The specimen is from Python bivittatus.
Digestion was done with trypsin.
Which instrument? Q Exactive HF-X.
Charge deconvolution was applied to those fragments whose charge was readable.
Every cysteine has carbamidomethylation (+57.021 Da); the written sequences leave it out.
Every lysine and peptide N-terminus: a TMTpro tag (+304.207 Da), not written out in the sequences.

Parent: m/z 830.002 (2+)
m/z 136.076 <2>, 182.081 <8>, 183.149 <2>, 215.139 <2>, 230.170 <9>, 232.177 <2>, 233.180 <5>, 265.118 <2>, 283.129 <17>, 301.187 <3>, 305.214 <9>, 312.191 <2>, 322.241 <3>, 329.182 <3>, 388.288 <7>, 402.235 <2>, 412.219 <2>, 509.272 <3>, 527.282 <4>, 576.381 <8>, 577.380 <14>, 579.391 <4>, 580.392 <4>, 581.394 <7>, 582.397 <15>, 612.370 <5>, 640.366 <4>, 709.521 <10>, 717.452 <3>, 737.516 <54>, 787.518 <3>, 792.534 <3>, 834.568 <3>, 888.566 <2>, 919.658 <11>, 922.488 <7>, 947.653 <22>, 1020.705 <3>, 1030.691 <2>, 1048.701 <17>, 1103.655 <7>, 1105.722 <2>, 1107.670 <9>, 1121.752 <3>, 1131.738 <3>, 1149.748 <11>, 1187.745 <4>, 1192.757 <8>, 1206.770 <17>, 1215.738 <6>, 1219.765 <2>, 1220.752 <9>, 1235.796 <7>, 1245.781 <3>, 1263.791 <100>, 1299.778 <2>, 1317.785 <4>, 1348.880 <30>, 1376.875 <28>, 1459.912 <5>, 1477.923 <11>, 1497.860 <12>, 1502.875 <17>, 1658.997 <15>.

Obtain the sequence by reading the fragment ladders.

For the precursor at m/z 830.002 in charge state 2+, the neutral mass is 1657.989 Da.

In the y series, reading runs from the C-terminus and begins at water plus a proton (19.018):
y1 182.081: +163.063 = Y
y2 283.129: +101.048 = T
y ion 922.488: +639.359 = a gap, not read here
Intact peptide (MH+) less the final y ion: 736.51 = K(+304.21) with the terminal +304.21

From the N-terminus, the b series, with one proton (1.007) as its origin:
b1 737.516: +736.509 = K(+304.21) with the terminal +304.21
b2 834.568: +97.052 = P
b3 947.653: +113.085 = L/I
b4 1048.701: +101.048 = T
b5 1149.748: +101.047 = T
b6 1206.770: +57.022 = G
b7 1263.791: +57.021 = G
b8 1376.875: +113.084 = L/I
b9 1477.923: +101.048 = T
The whole peptide (MH+ - H2O) lies 163.06 above the last b ion, matching Y

Peptide: KPITTGGITY | calculated mass: 1657.990 Da. The ladders do not distinguish L from I.

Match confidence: almost certain, 99%
Fragment annotation:
b7 1263.791
b1 737.516
a8 1348.880
b8 1376.875
b3 947.653
y2 283.129
b6 1206.770
b4 1048.701
p 1658.997
b5 1149.748
a3 919.658
b9 1477.923
a1 709.521
tag ion 305.214
y1 182.081
y9 922.488
a7 1235.796
b9-H2O 1459.912
int. PITTGG 527.282
int. TGGI 329.182
b7-H2O 1245.781
b2 834.568
a5 1121.752
b5-H2O 1131.738
a4 1020.705
y2-H2O 265.118
int. IT 215.139
imm Y 136.076
int. PIT 312.191
b4-H2O 1030.691